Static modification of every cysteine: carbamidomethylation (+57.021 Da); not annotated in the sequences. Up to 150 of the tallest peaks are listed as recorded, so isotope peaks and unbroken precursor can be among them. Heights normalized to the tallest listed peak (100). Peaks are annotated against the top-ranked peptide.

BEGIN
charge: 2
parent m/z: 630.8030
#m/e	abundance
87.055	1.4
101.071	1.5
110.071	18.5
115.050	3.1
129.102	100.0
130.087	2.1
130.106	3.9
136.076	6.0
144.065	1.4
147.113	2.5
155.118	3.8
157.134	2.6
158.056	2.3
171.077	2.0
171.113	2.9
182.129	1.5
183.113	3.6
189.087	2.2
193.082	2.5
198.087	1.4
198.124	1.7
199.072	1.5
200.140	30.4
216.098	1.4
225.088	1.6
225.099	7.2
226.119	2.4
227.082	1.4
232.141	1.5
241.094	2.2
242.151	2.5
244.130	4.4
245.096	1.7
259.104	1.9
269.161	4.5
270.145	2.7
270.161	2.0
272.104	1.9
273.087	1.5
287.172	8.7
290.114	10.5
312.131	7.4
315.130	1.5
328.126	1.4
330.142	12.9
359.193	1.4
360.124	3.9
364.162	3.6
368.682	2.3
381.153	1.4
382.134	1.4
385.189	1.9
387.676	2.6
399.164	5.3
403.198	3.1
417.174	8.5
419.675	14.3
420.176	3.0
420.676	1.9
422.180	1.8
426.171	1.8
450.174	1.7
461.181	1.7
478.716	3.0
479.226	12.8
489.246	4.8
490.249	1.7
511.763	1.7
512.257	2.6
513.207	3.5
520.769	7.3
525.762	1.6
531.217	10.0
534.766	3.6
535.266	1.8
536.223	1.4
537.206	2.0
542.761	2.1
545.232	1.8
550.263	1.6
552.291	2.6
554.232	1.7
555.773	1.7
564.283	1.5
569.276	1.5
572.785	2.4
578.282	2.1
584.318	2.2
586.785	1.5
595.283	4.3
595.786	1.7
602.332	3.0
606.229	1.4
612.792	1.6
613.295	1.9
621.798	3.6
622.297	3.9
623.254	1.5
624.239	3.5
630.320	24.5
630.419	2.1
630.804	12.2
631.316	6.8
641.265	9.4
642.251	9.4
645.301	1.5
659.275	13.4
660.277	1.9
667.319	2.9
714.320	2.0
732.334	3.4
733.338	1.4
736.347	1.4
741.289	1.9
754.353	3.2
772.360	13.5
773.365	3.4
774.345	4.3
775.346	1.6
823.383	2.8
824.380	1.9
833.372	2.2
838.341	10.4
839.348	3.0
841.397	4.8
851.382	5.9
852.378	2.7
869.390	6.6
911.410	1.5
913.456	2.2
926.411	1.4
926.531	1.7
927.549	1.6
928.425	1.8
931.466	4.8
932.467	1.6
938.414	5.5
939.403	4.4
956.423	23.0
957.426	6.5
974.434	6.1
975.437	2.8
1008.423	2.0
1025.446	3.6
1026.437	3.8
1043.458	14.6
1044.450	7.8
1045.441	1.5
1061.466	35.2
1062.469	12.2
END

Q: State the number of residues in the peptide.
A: Its length is 11 residues.

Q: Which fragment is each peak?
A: 87.055 -> immonium N, 101.071 -> immonium Q, 110.071 -> immonium H, 182.129 -> b2-H2O, 183.113 -> b2-NH3, 193.082 -> y2, 200.140 -> b2, 225.099 -> internal SH, 242.151 -> internal IQ, 269.161 -> b3-H2O, 270.145 -> b3-NH3, 270.161 -> b3-H2O 13C, 272.104 -> internal SW[Oxidation]-H2O, 287.172 -> b3, 290.114 -> internal SW[Oxidation], 312.131 -> y3-H2O, 330.142 -> y3, 385.189 -> internal SW[Oxidation]I-H2O, 399.164 -> y4-H2O, 403.198 -> internal SW[Oxidation]I, 417.174 -> y4, 426.171 -> internal NSHS, 478.716 -> y8-H2O++, 489.246 -> b4, 490.249 -> b4 13C, 513.207 -> y5-H2O, 525.762 -> b9-H2O++, 531.217 -> y5, 534.766 -> b9++, 535.266 -> b9++ 13C, 569.276 -> b10-H2O++, 578.282 -> b10++, 584.318 -> b5-H2O, 595.283 -> y10++, 595.786 -> y10++ 13C, 602.332 -> b5, 621.798 -> parent-H2O++, 622.297 -> parent-H2O++ 13C, 630.804 -> parent++, 631.316 -> parent++ 13C, 641.265 -> y6-H2O, 642.251 -> y6-NH3, 659.275 -> y6, 660.277 -> y6 13C, 754.353 -> y7-H2O, 772.360 -> y7, 773.365 -> y7 13C, 913.456 -> b8-H2O, 931.466 -> b8, 932.467 -> b8 13C, 956.423 -> y8-H2O, 957.426 -> y8-H2O 13C, 974.434 -> y8, 975.437 -> y8 13C, 1043.458 -> y9-H2O, 1044.450 -> y9-H2O 13C, 1045.441 -> y9-H2O 13C2, 1061.466 -> y9, 1062.469 -> y9 13C

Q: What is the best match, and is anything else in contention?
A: AKSW[Oxidation]IQNSHSS, 99%